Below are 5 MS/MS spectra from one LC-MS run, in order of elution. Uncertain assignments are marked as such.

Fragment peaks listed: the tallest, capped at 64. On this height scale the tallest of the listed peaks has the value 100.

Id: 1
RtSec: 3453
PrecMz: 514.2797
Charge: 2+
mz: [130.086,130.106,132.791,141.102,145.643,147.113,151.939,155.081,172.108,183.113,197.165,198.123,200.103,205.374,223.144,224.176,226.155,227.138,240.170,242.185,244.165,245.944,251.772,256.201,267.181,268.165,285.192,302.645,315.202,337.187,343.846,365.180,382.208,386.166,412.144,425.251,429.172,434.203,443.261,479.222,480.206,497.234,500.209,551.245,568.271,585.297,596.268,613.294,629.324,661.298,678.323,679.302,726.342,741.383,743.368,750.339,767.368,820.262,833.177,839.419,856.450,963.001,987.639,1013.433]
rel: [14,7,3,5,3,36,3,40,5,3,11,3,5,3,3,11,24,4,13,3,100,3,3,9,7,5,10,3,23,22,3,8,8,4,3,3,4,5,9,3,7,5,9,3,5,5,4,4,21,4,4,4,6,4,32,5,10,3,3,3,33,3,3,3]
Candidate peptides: {"(carb)-KLNDAQAPK": "90%"}
Explained intensity: 62%
Marked peaks: 147.11 [y1 +K], 244.17 [y2 +P], 315.20 [y3 +A], 443.26 [y4 +Q], 629.32 [y6 +DA], 743.37 [y7 +N], 856.45 [y8 +L], 172.11 [b1 +(carb)-K], 285.19 [b2 +L], 585.30 [b5 +NDA], 130.09 [y1-17], 226.16 [y2-18], 227.14 [y2-17], 425.25 [y4-18], 726.34 [y7-17], 839.42 [y8-17], 267.18 [b2-18], 268.17 [b2-17], 382.21 [b3-17], 497.23 [b4-17], 568.27 [b5-17], 767.37 [b7-17], 200.10 [int(AQ)], 386.17 [int(DAQA)], 429.17 [int(NDAQ)]

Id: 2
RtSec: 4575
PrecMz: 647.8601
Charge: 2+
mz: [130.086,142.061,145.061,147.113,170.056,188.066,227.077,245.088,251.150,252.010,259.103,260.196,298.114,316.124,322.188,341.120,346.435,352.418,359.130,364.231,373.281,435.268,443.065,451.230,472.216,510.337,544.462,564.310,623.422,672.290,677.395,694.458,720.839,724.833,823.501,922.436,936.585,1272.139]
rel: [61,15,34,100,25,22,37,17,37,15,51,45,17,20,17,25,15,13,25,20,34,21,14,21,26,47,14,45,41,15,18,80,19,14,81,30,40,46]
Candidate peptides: {"(carb)-GSGNLEAIHIIK": "90%"}
Explained intensity: 78%
Marked peaks: 147.11 [y1 +K], 260.20 [y2 +I], 373.28 [y3 +I], 510.34 [y4 +H], 623.42 [y5 +I], 694.46 [y6 +A], 823.50 [y7 +E], 936.59 [y8 +L], 188.07 [b2 +(carb)-GS], 245.09 [b3 +G], 359.13 [b4 +N], 472.22 [b5 +L], 672.29 [b7 +EA], 922.44 [b9 +IH], 130.09 [y1-17], 170.06 [b2-18], 227.08 [b3-18], 341.12 [b4-18], 145.06 [int(SG)], 251.15 [int(IH)], 259.10 [int(SGN)], 322.19 [int(AIH)], 364.23 [int(IHI)], 435.27 [int(AIHI)], 451.23 [int(EAIH)]

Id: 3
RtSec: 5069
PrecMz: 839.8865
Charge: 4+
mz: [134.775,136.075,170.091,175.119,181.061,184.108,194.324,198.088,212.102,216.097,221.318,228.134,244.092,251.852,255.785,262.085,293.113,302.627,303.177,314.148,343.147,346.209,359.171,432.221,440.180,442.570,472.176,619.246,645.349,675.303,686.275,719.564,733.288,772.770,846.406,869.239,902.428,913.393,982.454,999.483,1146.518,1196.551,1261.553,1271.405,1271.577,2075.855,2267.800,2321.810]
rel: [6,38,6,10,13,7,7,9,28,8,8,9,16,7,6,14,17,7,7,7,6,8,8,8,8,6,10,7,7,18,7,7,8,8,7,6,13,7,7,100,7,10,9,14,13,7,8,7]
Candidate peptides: {"(cam)-ADNNFNKEQQNAFYEILNM(ox)PNLNEEQR": "40%", "other": "60%"}
Marked peaks: 175.12 [y1 +R], 303.18 [y2 +Q], 432.22 [y3 +E], 675.30 [y5 +NE], 902.43 [y7 +NL], 999.48 [y8 +P], 1146.52 [y9 +M(ox)], 244.09 [b2 +(cam)-AD], 472.18 [b4 +NN], 619.25 [b5 +F], 733.29 [b6 +N], 982.45 [y8-17], 216.10 [a2], 184.11 [int(PN-28)], 212.10 [int(PN)], 228.13 [int(LN)], 262.09 [int(NM(ox))], 293.11 [int(YE)], 314.15 [int(QNA)], 440.18 [int(FYE)], 136.08 [Y immonium]

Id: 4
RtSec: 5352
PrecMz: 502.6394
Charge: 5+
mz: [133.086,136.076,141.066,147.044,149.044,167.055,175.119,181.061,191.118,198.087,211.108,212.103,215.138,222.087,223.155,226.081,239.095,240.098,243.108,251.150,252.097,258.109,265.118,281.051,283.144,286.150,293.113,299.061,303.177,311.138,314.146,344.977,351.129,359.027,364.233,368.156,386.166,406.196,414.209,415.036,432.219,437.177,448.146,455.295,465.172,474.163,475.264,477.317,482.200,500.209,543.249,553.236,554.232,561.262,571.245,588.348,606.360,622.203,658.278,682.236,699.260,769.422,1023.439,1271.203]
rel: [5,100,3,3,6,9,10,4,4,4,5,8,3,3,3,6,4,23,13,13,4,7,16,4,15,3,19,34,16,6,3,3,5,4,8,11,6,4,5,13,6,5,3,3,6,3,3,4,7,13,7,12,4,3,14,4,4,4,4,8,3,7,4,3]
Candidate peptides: {"EQQNAFYEILHLPNLNEEQR, carrying an aluminium ion in place of three protons (+23.958 Da) at an undetermined site": "90%"}
Marked peaks: 175.12 [y1 +R], 303.18 [y2 +Q], 432.22 [y3 +E], 293.11 [y4^2 +E(al)], 699.26 [y5 +N], 1023.44 [y8 +PNL], 258.11 [b2 +EQ], 386.17 [b3 +Q], 500.21 [b4 +N], 571.25 [b5 +A], 286.15 [y2-17], 414.21 [y3-18], 682.24 [y5-17], 240.10 [b2-18], 368.16 [b3-18], 482.20 [b4-18], 553.24 [b5-18], 543.25 [a5], 212.10 [int(PN)], 223.16 [int(LH-28)], 243.11 [int(QN)], 251.15 [int(LH)], 283.14 [int(FY-28)], 311.14 [int(FY)], 314.15 [int(QNA)], 364.23 [int(ILH)], 406.20 [int(YEI)], 477.32 [int(ILHL)], 136.08 [Y immonium]

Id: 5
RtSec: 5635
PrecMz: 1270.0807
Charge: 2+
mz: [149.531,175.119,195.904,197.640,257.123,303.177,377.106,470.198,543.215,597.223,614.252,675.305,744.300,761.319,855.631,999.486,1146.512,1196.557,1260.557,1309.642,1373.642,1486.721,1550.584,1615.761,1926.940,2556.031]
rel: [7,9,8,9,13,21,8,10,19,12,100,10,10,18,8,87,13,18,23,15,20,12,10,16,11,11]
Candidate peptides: {"(carb)-EQQNAFYEILNM(ox)PNLNEEQR": "90%"}
Explained intensity: 84%
Marked peaks: 175.12 [y1 +R], 303.18 [y2 +Q], 675.31 [y5 +NEE], 999.49 [y8 +PNL], 1146.51 [y9 +M(ox)], 1260.56 [y10 +N], 1373.64 [y11 +L], 1486.72 [y12 +I], 1615.76 [y13 +E], 543.22 [b4], 614.25 [b5 +A], 761.32 [b6 +F], 1196.56 [y10-64], 1309.64 [y11-64], 597.22 [b5-17], 744.30 [b6-17], 257.12 [int(QQ)]

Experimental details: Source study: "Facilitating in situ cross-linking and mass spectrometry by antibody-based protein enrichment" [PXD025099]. The specimen is from Homo sapiens. The proteins had been digested by trypsin. MS instrument: Q Exactive HF | fragmentation: HCD.